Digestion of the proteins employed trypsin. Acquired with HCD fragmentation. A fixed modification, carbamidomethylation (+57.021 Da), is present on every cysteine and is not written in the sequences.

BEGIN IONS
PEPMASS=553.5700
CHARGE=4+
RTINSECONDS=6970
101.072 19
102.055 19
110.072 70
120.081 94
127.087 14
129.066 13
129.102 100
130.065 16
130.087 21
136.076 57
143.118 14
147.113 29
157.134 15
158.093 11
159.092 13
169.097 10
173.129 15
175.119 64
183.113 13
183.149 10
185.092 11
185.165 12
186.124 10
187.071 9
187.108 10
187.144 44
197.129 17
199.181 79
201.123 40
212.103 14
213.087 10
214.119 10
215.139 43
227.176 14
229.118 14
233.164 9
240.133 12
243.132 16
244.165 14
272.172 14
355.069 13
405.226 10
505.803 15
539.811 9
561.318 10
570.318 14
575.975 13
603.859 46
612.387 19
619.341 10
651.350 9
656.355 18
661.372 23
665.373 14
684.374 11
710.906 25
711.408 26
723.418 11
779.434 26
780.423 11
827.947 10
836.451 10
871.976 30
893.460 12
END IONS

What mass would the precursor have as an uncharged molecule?
Computed: 2210.251 Da. Method: (m/z − 1.00728) × 4.

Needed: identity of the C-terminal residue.
R, that is, arginine.

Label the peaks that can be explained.
175.12: y1
612.39: y5
539.81: y8++
603.86: y9++
661.37: y10++
710.91: y11++
779.43: y12++
836.45: y13++
871.98: y14++
619.34: y15+++
227.18: b2
158.09: y1-NH3
827.95: y13-NH3++
199.18: a2
215.14: int. IE-CO
243.13: int. IE
102.06: imm(E)
110.07: imm(H)
120.08: imm(F)
136.08: imm(Y)
711.41: y11++ iso1

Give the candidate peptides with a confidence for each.
1) LIEIANHVDKFYRPLNIR: 0.90